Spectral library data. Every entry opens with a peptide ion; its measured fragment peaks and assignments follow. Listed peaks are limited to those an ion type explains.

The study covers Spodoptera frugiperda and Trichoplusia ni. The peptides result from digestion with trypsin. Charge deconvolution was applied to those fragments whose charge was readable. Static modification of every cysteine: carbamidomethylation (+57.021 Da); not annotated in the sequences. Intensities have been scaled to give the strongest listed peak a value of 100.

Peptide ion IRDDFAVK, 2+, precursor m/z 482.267
peak 963.527 / 100 prec
peak 718.353 / 98 b6
peak 789.427 / 42 a7
peak 817.421 / 38 b7
peak 147.113 / 33 y1
peak 647.315 / 33 b5
peak 500.247 / 26 b4
peak 690.359 / 21 a6
peak 130.087 / 19 y1-NH3
peak 129.102 / 17 y1-H2O
peak 246.182 / 11 y2
peak 464.292 / 6 y4
peak 120.080 / 3 imm. F
peak 253.166 / 3 b2-NH3
peak 619.318 / 2 a5
peak 694.347 / 1 y6
peak 385.218 / 1 b3
peak 701.331 / 1 b6-NH3
peak 219.113 / 1 FA internal
peak 228.170 / 1 y2-H2O
Conf.: near certain, 99%